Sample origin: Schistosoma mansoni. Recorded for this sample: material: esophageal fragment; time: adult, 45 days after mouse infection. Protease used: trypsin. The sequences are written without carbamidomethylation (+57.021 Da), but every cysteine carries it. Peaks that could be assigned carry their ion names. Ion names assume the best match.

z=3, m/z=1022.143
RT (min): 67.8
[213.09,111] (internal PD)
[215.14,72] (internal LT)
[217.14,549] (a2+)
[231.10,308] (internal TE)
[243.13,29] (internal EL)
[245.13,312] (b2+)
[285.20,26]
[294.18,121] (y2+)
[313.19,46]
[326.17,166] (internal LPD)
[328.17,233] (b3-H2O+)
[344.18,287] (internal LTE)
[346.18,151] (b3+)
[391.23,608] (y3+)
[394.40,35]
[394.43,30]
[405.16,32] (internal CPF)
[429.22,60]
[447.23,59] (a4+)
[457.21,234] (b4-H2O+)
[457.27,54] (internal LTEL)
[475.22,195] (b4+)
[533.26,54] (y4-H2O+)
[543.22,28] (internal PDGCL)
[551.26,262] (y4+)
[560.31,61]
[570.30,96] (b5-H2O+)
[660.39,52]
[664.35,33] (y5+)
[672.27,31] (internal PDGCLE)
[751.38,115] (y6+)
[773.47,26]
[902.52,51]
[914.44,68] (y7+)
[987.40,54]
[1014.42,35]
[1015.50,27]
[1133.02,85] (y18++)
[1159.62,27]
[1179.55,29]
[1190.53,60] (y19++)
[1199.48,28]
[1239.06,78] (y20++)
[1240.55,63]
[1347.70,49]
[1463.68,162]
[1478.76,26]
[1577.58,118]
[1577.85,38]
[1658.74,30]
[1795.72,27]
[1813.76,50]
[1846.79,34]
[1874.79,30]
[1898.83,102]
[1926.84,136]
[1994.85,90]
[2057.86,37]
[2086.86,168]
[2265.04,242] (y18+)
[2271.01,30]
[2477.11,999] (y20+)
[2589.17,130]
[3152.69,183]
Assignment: MLTELPDGCLELNDREYTYSLCPFK (almost certain)
Modifications: only the fixed ones; Theoretical neutral mass: 3063.4028 Da; Explained intensity: 73%; Backbone bonds with an ion: 12 of 24; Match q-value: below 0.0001; Source protein: Glucosidase 2 subunit beta (A0A3Q0KLU8); Location: 325-349; Observed mass: 3063.407 Da; Residues whose order the peaks leave open: M1-L2, G8-T18, F24-K25
Probably mixed in: M(ox)MSGIHQDAPDFIEMSTEQEILETGIK [z=3] - 660.39 y6+, 773.47 y7+, 902.52 y8+, 987.40 b9+, 1159.62 y10+, 1199.48 b11+, 1347.70 y12+